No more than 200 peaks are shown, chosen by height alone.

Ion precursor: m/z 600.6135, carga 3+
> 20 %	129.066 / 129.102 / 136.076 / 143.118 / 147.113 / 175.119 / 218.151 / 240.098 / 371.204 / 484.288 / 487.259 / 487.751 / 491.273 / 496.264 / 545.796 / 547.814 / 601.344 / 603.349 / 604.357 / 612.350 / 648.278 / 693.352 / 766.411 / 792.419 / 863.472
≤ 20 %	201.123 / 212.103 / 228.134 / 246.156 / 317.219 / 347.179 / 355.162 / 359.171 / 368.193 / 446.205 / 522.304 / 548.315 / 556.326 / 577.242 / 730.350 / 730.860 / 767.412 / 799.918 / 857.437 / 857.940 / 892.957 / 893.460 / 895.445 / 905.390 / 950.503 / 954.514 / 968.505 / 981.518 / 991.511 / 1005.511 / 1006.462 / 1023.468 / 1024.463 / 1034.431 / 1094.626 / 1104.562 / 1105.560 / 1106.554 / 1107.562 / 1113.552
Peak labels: 147.113: y1 +K | 218.151: y2 +A | 317.219: y3 +V | 603.349: y6 +NAT | 766.411: y7 +Y | 895.445: y8 +E | 446.205: b4 | 577.242: b5 +M | 648.278: b6 +A | 905.390: b8 +EQ | 1034.431: b9 +E | 129.102: y1-H2O | 201.123: y2-NH3 | 1005.511: y9-H2O | 359.171: PNF internal | 136.076: imm. Y | 604.357: y6+i | 767.412: y7+i
Top candidate: SPNFMAEQEYNATVAK
How sure: high, 99%
Calculated mass: 1798.8196 Da
Explained intensity: 37%
Bonds covered: 9 of 15
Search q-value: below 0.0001
Taxon: Mus musculus

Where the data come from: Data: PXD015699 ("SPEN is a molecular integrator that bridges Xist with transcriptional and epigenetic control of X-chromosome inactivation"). Biological source: Mus musculus. The sample: material: nuclear extract; extract: GFP-trap immunoprecipitate. Digestion enzyme: trypsin. The measurements used Q Exactive HF-X as the mass spectrometer and HCD for fragmentation.